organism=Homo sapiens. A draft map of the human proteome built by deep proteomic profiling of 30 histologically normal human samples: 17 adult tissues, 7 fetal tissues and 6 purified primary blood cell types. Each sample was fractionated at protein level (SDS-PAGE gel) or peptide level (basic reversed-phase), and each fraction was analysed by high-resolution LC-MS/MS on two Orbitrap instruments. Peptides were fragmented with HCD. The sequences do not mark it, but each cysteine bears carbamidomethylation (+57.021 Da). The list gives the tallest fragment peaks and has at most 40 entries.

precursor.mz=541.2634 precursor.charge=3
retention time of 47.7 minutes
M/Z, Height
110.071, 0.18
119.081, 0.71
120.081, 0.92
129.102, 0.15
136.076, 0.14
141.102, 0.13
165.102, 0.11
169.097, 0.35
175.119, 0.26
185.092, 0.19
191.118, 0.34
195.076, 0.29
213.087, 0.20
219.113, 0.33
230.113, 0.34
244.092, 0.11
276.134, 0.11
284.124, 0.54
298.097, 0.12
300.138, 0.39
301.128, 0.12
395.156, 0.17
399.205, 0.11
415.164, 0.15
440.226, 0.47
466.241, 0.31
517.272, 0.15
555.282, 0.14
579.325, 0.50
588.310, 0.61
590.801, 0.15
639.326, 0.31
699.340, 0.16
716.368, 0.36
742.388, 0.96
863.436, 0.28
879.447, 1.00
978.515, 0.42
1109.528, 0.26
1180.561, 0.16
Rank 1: TQDPAMVHYIYQR
Estimated probability: 99%
Other candidates: nothing close
Matched intensity: 57% | Protein match: Olfactomedin-like protein 1 (OLFML1, Q6UWY5) | Protein positions: 26-38 | Taxon: Homo sapiens | Order not shown by the fragments: T1-Q2, Y11-Q12
Peak labels: 175.119 = y(1) | 466.241 = y(3) | 579.325 = y(4) | 742.388 = y(5) | 879.447 = y(6) | 440.226 = y(6)²⁺ | 978.515 = y(7) | 555.282 = y(8)²⁺ | 590.801 = y(9)²⁺ | 639.326 = y(10)²⁺ | 230.113 = b(2) | 213.087 = b(2)-NH3 | 141.102 = internal PA-CO | 169.097 = internal PA | 244.092 = internal QD | 284.124 = internal DPA | 300.138 = internal PAM | 301.128 = internal HY | 399.205 = internal PAMV | 415.164 = internal DPAM | 110.071 = imm H | 136.076 = imm Y